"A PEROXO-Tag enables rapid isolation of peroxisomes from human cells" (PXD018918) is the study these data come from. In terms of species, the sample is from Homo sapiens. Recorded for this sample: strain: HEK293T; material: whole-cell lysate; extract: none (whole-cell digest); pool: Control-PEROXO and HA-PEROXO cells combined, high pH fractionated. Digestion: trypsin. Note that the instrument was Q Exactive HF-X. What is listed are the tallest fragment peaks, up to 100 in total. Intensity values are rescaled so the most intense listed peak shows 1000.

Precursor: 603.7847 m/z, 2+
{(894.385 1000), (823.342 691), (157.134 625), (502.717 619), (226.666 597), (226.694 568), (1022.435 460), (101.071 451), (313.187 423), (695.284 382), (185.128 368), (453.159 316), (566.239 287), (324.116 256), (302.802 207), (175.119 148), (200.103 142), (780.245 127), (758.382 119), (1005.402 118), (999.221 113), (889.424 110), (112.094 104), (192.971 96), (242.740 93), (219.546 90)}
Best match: ALQAQEIEC[Methylthio]R
Certainty: 0.99
Modified residues: methylthio (MMTS) blocking on C9
Molecular formula: C48H83N15O17S2
Mass error: +1.3 ppm
Bond coverage: 8 of 9
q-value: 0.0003
Protein match: Procollagen galactosyltransferase 1 (COLGALT1, Q8NBJ5)
Location: 361-370
Species: Homo sapiens
Peak identities: 175.12 is y1, 324.12 is y2, 453.16 is y3, 566.24 is y4, 695.28 is y5, 823.34 is y6, 894.39 is y7, 1022.44 is y8, 185.13 is b2, 313.19 is b3, 1005.40 is y8-NH3, 502.72 is y8-H2O++, 157.13 is a2, 200.10 is int(QA), 101.07 is immonium Q